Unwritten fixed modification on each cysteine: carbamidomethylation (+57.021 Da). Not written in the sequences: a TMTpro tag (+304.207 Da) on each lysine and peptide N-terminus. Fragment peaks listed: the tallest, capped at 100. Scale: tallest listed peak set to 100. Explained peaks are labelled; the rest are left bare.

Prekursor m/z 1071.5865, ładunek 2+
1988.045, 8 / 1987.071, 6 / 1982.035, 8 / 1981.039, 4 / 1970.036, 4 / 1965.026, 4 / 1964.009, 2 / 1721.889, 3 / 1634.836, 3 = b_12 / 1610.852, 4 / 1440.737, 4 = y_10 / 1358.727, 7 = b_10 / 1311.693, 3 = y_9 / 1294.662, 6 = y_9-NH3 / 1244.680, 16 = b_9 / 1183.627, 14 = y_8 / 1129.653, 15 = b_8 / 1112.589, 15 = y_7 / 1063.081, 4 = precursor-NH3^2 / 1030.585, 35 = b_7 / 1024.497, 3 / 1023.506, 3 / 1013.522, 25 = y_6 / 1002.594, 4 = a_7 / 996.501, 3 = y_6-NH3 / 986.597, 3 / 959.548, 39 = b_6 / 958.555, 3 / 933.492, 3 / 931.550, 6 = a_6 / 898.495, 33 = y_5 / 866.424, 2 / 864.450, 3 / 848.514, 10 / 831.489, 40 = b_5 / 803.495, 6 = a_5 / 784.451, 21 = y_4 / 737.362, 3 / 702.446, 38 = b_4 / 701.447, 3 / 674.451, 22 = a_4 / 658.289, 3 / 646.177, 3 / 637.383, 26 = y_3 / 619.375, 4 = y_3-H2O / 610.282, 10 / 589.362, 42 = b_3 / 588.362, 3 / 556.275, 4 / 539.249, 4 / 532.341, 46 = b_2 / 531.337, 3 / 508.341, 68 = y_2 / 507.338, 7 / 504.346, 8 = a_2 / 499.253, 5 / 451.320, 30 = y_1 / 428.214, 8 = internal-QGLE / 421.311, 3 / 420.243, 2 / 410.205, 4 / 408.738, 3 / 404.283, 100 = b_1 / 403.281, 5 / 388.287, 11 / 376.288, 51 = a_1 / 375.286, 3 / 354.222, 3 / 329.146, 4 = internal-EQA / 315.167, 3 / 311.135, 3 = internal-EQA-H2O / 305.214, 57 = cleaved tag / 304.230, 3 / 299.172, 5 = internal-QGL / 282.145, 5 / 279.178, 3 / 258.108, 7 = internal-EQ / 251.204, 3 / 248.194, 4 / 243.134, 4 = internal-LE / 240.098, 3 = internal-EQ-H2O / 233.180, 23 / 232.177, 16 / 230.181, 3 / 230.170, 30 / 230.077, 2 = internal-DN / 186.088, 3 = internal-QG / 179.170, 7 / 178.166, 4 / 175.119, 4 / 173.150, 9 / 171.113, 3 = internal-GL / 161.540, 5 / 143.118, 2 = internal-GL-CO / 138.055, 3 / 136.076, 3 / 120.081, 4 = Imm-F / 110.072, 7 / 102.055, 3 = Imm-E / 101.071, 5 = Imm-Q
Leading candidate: VQGLEQAVDNFEGK [near certain]
Modified residues: only the fixed ones | Chemical formula: C82[13C]14H154N20[15N]4O30 | Mass error: -1.4 ppm | Explained intensity: 75% | Bonds covered: 13 of 13 | Precursor neutral mass: 2141.158 Da

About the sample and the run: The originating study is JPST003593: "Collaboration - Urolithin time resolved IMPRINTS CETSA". The biological source of the sample is Homo sapiens. The sample: strain: HEK293; material: cells; fraction: 8. Proteins were digested with trypsin. The mass spectrometer used was Q Exactive, with HCD as the fragmentation method.